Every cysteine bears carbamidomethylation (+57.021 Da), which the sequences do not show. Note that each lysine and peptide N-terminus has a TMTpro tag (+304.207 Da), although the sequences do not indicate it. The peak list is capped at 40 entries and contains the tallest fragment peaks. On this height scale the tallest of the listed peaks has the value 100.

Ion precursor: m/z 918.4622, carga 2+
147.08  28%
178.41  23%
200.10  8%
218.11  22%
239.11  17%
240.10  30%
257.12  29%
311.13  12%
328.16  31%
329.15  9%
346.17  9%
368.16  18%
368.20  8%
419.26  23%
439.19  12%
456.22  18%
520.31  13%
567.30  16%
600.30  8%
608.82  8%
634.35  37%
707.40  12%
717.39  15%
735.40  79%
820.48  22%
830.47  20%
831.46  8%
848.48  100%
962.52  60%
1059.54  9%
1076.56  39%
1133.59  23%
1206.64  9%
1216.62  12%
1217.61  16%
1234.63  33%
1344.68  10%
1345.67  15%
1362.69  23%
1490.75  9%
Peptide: NTNTINNGTQQQAQ (confidence 0.99)
Modifications: only the fixed ones | Chemical formula: C67[13C]7H123N23[15N]2O29 | Calculated monoisotopic mass: 1834.9094 Da | Mass error: +0.2 ppm | Intensity explained: 83% | Bonds covered: 13 of 13 | Specificity: one end was not made by the enzyme
Peak annotations:
147.08  28% <y(1)>
178.41  23% <?>
200.10  8% <y(2)-H2O>
218.11  22% <y(2)>
239.11  17% <?>
240.10  30% <?>
257.12  29% <int(QQ)>
311.13  12% <?>
328.16  31% <y(3)-H2O>
329.15  9% <y(3)-NH3>
346.17  9% <y(3)>
368.16  18% <?>
368.20  8% <?>
419.26  23% <b(1)>
439.19  12% <?>
456.22  18% <y(4)-H2O>
520.31  13% <b(2)>
567.30  16% <?>
600.30  8% <?>
608.82  8% <?>
634.35  37% <b(3)>
707.40  12% <a(4)>
717.39  15% <b(4)-H2O>
735.40  79% <b(4)>
820.48  22% <a(5)>
830.47  20% <b(5)-H2O>
831.46  8% <b(5)-NH3>
848.48  100% <b(5)>
962.52  60% <b(6)>
1059.54  9% <b(7)-NH3>
1076.56  39% <b(7)>
1133.59  23% <b(8)>
1206.64  9% <a(9)>
1216.62  12% <b(9)-H2O>
1217.61  16% <b(9)-NH3>
1234.63  33% <b(9)>
1344.68  10% <b(10)-H2O>
1345.67  15% <b(10)-NH3>
1362.69  23% <b(10)>
1490.75  9% <b(11)>

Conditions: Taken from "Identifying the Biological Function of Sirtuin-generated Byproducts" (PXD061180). The origin of the sample is Homo sapiens. Experimental condition: strain: HCT116; material: cell lysate; extract: soluble fraction after 48-58 °C heat gradient; multiplexed treatments: water control, O-acetyl-ADP-ribose, ADP-ribose, nicotinamide, NAD, AMP (1 mM each). Enzyme used for proteolysis: trypsin. Note that the data were acquired on Orbitrap Fusion Lumos with HCD fragmentation.